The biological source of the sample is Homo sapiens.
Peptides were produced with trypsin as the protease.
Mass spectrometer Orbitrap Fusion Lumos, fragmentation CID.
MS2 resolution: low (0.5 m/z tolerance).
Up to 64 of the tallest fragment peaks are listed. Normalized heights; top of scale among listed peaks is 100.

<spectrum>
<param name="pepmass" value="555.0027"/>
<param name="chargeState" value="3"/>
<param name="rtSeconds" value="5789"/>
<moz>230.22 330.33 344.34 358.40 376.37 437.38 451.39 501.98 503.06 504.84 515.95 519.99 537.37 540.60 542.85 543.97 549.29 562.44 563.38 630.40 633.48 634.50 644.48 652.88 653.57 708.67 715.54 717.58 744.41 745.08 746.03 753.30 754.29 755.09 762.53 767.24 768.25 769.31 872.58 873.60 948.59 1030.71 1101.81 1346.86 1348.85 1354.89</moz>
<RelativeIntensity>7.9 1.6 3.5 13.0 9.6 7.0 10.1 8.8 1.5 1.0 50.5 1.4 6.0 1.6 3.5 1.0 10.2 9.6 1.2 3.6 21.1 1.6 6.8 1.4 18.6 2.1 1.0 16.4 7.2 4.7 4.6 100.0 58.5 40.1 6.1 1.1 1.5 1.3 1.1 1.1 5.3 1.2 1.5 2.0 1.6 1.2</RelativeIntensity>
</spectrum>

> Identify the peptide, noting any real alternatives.
(+229.16)-QK(+229.16)WEAWK(+229.16) (very strong, 99%)

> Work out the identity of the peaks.
  515.95 b4^2
  633.48 y3
  653.57 y6^2
  358.40 b1 or b2^2
  549.29 precursor-H2O^3
  451.39 b3^2
  562.44 y2
  376.37 y1
  744.41 y4-H2O
  762.53 y4
  948.59 y5
  634.50 y3 13C
  1101.81 b5
  563.38 y2 13C
  1030.71 b4
  715.54 b2

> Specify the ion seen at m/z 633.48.
The signal at m/z 633.48 is annotated y3: the last 3 residues (AWK), charge 1+.

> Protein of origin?
Acyl-CoA-binding domain-containing protein 6 (ACBD6, Q9BR61), residues 94 to 100.

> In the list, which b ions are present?
b2, b3, b4 and b5.